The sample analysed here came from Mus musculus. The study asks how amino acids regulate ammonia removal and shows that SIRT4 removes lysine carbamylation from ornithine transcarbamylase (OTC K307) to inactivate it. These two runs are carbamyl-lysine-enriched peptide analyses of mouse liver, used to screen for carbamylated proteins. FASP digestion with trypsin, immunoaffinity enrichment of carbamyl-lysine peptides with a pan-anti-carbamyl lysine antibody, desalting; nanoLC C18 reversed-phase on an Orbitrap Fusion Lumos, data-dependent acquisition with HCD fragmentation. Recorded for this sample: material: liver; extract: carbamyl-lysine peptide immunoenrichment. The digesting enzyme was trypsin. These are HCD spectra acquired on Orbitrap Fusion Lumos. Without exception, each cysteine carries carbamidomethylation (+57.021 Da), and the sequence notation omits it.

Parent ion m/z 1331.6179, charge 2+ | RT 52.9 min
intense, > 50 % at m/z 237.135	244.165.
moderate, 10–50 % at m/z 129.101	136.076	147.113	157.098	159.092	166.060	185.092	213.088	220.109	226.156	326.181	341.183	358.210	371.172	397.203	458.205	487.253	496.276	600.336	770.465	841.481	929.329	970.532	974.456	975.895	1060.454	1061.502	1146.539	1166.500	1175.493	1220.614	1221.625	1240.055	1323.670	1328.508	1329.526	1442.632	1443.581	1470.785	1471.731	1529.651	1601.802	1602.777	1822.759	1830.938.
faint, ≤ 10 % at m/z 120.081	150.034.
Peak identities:
* 147.113 = y1
* 244.165 = y2
* 358.210 = y3
* 487.253 = y4
* 600.336 = y5
* 841.481 = y8
* 970.532 = y9
* 1220.614 = y11
* 1470.785 = y13
* 1601.802 = y14
* 1146.539 = y20++
* 185.092 = b2
* 371.172 = b3
* 458.205 = b4
* 1329.526 = b11
* 1442.632 = b12
* 1529.651 = b13
* 129.101 = y1-H2O
* 226.156 = y2-H2O
* 341.183 = y3-NH3
* 157.098 = a2
* 136.076 = immonium Y
* 159.092 = immonium W
* 1221.625 = y11 13C
Candidates:
1. SPWSMDEN(deam)LMHISYEAGILENPK - 65%